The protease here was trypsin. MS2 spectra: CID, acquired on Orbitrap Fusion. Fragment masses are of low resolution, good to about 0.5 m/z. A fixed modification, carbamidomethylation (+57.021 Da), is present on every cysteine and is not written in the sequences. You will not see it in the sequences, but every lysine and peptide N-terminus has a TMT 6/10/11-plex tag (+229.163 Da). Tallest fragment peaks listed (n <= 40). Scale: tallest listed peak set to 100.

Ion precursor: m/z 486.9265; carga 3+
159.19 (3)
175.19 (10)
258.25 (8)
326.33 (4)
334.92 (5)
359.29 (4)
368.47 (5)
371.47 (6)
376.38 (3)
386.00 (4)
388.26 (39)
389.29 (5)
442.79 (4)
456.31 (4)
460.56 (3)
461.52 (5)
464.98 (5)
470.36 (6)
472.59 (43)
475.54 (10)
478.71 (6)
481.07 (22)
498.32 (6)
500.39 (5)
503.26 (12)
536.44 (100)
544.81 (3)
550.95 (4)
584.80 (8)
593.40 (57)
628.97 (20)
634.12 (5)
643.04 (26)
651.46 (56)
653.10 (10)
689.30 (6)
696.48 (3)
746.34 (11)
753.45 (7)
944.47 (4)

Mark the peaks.
536.44 -> b7^2; 593.40 -> b8^2; 472.59 -> y8^2; 388.26 -> y3; 643.04 -> b9^2; 481.07 -> parent-H2O^3; 503.26 -> y4; 746.34 -> y6; 175.19 -> y1; 258.25 -> b2^2; 753.45 -> b5-NH3; 689.30 -> y5; 498.32 -> b2-NH3; 478.71 -> b6^2; 389.29 -> y3 M+1; 944.47 -> y8; 550.95 -> y9^2; 359.29 -> b1; 696.48 -> b4-NH3; 159.19 -> imm W

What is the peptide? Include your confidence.
ERPTGWDNVR (very high, 99%)

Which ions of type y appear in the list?
y1, y3, y4, y5, y6, y8 and y9.